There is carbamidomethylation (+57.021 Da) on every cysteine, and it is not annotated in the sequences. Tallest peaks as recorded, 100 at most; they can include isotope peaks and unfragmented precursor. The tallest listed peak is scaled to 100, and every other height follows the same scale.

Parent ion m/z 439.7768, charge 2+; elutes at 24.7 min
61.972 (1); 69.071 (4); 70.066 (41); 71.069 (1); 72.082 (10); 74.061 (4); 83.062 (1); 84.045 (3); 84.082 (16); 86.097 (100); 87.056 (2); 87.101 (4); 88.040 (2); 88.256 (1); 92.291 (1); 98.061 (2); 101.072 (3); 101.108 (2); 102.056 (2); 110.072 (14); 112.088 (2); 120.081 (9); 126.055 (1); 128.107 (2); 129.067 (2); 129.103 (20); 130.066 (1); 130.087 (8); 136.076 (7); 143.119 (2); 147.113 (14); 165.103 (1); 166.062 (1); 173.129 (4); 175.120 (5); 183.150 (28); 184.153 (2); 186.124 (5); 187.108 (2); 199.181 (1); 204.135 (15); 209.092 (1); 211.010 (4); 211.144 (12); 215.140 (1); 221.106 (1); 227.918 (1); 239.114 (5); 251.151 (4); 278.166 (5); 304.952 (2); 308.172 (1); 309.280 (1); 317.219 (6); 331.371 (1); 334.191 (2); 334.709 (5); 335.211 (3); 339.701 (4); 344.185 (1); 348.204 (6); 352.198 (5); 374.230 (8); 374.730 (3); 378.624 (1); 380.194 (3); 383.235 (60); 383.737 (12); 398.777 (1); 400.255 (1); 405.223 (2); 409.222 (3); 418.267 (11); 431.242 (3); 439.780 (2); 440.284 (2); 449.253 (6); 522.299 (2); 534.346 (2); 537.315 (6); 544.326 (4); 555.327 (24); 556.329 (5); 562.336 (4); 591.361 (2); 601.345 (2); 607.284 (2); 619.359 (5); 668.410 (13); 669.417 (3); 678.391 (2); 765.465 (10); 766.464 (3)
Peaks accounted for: 147.113 y1 +K, 204.135 y2 +G, 317.219 y3 +L, 418.267 y4 +T, 555.327 y5 +H, 278.166 y5++, 668.410 y6 +L, 334.709 y6++, 765.465 y7 +P, 383.235 y7++, 211.144 b2 +IP, 562.336 b5 +LHT, 129.103 y1-H2O, 130.087 y1-NH3, 186.124 y2-H2O, 187.108 y2-NH3, 400.255 y4-H2O, 537.315 y5-H2O, 374.230 y7-H2O++, 544.326 b5-H2O, 183.150 a2, 439.780 p++, 215.140 internal TL, 239.114 internal HT, 251.151 internal LH, 334.191 internal LHT-H2O, 348.204 internal PLH, 352.198 internal LHT, 409.222 internal HTLG, 449.253 internal PLHT, 619.359 internal PLHTLG, 70.066 Imm-P, 74.061 Imm-T, 84.082 Imm-K-NH3, 86.097 Imm-L/I, 101.108 Imm-K, 110.072 Imm-H, 71.069 Imm-P M+1, 87.101 Imm-L/I M+1, 184.153 a2 M+1, 335.211 y6++ M+1, 374.730 y7-H2O++ M+1, 383.737 y7++ M+1, 440.284 p++ M+1, 556.329 y5 M+1, 669.417 y6 M+1, 766.464 y7 M+1
Candidate sequences:
- IPLHTLGK (0.99)
Explained intensity: 82%; Cleavages seen: 7 of 7; Neutral mass: 877.539 Da

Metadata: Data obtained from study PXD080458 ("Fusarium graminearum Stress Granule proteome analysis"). Derived from Fusarium graminearum. Stress granule-enriched fraction separated by SDS-PAGE; bands excised and trypsin digested; EASY-nLC-1000 with PepMap C18, 90 min gradient; Q Exactive, positive mode, data-dependent top-10 HCD. Peptides were generated by digestion with trypsin. What were the spectra measured on? Q Exactive.